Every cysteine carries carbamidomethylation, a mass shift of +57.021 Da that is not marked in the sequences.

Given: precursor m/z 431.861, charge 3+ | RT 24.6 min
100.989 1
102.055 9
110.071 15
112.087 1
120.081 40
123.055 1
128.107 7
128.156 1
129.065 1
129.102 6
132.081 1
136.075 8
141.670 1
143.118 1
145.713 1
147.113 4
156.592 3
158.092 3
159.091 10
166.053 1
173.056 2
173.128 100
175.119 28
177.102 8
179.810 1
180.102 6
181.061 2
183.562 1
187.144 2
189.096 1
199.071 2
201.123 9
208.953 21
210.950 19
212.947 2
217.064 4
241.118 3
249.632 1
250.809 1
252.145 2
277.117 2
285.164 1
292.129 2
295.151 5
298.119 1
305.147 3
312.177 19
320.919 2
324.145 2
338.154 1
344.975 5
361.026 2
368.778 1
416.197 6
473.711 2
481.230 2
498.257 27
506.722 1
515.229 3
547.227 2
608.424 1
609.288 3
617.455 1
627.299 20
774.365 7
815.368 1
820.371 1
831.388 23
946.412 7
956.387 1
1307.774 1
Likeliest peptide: SLM[Oxidation]DGFEWHR (prob. 99%)
Formula: C57H80N16O17S | Backbone bonds with an ion: 8 of 9 | Protein match: Klotho (KL, Q9UEF7) | Location: 459-468 | Observed mass: 1292.561 Da
Peak annotations:
  175.119 y1
  312.177 y2
  156.592 y2^2+
  498.257 y3
  249.632 y3^2+
  627.299 y4
  774.365 y5
  831.388 y6
  416.197 y6^2+
  946.412 y7
  473.711 y7^2+
  547.227 y8^2+
  201.123 b2
  158.092 y1-NH3
  295.151 y2-NH3
  481.230 y3-NH3
  241.118 y3-NH3^2+
  609.288 y4-H2O
  305.147 y4-H2O^2+
  515.229 y8-CH4SO^2+
  173.128 a2
  173.056 int DG
  277.117 int FE
  324.145 int WH
  102.055 imm. E
  110.071 imm. H
  112.087 imm. R-NH3
  120.081 imm. F
  159.091 imm. W

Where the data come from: The analysed material came from Homo sapiens. Sample conditions: method: PRM, Q Exactive, gel band 75-150 kDa; material: recombinant human full-length alpha-Klotho protein (control). Acquired with HCD fragmentation.